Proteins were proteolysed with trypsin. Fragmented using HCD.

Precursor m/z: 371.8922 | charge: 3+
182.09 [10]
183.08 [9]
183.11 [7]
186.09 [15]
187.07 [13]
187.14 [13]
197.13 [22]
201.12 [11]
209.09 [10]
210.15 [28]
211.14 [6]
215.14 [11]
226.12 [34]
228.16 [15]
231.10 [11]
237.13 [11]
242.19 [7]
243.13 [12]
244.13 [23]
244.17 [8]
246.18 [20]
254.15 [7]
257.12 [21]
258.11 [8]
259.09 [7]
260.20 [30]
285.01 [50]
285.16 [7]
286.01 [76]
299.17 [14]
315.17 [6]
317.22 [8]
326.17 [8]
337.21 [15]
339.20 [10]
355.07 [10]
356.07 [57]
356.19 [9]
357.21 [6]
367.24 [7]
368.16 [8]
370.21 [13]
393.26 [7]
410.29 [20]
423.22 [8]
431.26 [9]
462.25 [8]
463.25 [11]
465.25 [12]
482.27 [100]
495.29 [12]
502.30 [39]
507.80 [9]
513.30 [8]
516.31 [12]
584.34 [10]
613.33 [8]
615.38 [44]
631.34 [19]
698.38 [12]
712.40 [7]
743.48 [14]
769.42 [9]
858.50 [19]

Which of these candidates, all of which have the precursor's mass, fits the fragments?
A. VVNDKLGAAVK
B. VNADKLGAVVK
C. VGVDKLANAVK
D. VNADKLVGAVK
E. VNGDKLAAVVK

VGVDKLANAVK, labeled C. b and y ions with a match: 3 for A, 5 for B, 8 for C, 4 for D and 5 for E.

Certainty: 99%
Labelled peaks:
mz,ion
246.18,y2
317.22,y3
431.26,y4
502.30,y5
507.80,y10++
615.38,y6
743.48,y7
858.50,y8